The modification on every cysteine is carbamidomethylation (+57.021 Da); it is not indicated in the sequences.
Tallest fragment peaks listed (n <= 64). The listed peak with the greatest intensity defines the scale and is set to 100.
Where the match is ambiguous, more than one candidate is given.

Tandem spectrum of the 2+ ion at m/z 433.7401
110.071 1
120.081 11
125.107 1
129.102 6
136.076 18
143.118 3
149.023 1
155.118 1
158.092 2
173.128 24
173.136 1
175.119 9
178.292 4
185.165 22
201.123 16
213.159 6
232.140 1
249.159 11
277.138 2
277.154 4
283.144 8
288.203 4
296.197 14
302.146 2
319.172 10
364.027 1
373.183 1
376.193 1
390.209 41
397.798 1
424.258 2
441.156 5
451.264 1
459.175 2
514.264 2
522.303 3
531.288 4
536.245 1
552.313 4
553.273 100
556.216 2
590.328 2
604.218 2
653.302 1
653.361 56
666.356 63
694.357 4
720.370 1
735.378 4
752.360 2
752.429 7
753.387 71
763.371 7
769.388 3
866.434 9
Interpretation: LSLYASGR - high
Formula: C38H63N11O12; Precursor mass error: -0.1 ppm; Bond coverage: 7 of 7; Observed mass: 865.466 Da
Fragment matches: immonium Y at 136.076, y1-NH3 at 158.092, a2 at 173.128, y1 at 175.119, b2 at 201.123, y2 at 232.140, int(LY-CO) at 249.159, y5^2+ at 277.138, int(LY) at 277.154, b3-H2O at 296.197, y3-NH3 at 302.146, y3 at 319.172, y4-NH3 at 373.183, y4 at 390.209, y5-NH3 at 536.245, y5 at 553.273, y6 at 666.356, y7-H2O at 735.378, y7 at 753.387

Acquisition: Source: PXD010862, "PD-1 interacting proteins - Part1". Sample organism: Mus musculus. Sample details: material: CD4+ effector T cells; extract: Strep-Tactin affinity purification of PD-1 complexes. The sample was digested using trypsin. Measured on Orbitrap Fusion Lumos. Peaks come from MaxQuant's processed lists, in which most multiply charged fragments are given as 1+.